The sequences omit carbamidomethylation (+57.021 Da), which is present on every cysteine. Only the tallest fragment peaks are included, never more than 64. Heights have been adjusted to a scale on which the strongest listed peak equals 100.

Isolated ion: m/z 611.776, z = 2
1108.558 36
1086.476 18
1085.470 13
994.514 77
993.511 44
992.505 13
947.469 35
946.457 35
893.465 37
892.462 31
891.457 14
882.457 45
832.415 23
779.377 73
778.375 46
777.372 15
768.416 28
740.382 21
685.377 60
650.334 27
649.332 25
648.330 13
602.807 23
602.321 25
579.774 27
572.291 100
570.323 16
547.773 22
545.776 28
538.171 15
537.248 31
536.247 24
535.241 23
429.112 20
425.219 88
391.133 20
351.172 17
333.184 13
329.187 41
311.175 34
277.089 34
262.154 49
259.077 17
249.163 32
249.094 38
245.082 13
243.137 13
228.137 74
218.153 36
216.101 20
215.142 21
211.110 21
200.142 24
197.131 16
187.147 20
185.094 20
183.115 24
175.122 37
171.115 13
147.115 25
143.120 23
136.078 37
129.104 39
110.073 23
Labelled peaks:
m/z 175.122: y1+ +R
m/z 262.154: y2+ +S
m/z 425.219: y3+ +Y
m/z 572.291: y4+ +F
m/z 685.377: y5+ +L
m/z 832.415: y6+ +M(ox)
m/z 946.457: y7+ +N
m/z 277.089: b2+ +M(ox)E
m/z 391.133: b3+ +N
m/z 538.171: b4+ +M(ox)
m/z 768.416: y6-CH4SO+
m/z 882.457: y7-CH4SO+
m/z 259.077: b2-H2O+
m/z 249.094: a2+
m/z 579.774: p-CH4SO++
m/z 136.078: immonium Y
Sequence: M(ox)ENM(ox)LFYSR
Confidence in the match: firm, 99%
Modified residues: oxidation on M1 and oxidation on M4
Intensity explained: 33%
Bond coverage: 7 of 8
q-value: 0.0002
Protein: Beta sliding clamp (dnaN, A0AAW9JT78)
Neutral mass: 1221.537 Da
Order not shown by the fragments: M1-E2

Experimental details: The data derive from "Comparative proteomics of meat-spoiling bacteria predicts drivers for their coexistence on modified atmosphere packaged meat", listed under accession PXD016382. Recorded for this sample: material: bacterial cells; medium: meat simulation medium; time: exponential growth phase. Peptides were generated by digestion with trypsin. How were the spectra acquired? On Q Exactive HF-X, using HCD.